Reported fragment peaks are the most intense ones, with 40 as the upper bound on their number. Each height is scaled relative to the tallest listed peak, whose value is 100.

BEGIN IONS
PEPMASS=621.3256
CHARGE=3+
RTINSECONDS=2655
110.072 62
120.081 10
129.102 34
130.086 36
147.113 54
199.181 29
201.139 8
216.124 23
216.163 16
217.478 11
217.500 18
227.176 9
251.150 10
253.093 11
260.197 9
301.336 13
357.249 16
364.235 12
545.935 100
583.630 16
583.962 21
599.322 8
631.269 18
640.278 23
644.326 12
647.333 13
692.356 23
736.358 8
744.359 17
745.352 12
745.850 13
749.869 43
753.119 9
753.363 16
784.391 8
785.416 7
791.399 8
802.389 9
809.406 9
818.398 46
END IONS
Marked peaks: y1 +K 147.113; y2 +L 260.197; y3 +P 357.249; y7 791.399; y10^2 +RIH 599.322; y12^2 +AD 692.356; y13^2 +D 749.869; y14^2 +H 818.398; y14^3 545.935; y15^3 +L 583.630; b2 +IL 227.176; b3 +H 364.235; b11^2 644.326; b13^2 +MS 753.363; y1-H2O 129.102; y1-NH3 130.086; b13-H2O^2 744.359; a2 199.181; int(LH) 251.150; int(HD) 253.093; imm(H) 110.072; y15^3+i 583.962
What it could be:
#1 ILHDADRIHSEMSPLK: 99%
PTMs: none; Error: +1.8 ppm; Cleavages seen: 10 of 15; Source protein: Phosphatidylinositol 4-kinase alpha (Pi4ka, E9Q3L2); Location: 420-435; Order not shown by the fragments: A5-D6, R7-H9, S10-E11, M12-S13

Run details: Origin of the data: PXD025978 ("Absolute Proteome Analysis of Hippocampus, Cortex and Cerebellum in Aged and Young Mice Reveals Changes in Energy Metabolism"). The sample is from Mus musculus. Protease used: trypsin. These are HCD spectra acquired on Q Exactive HF.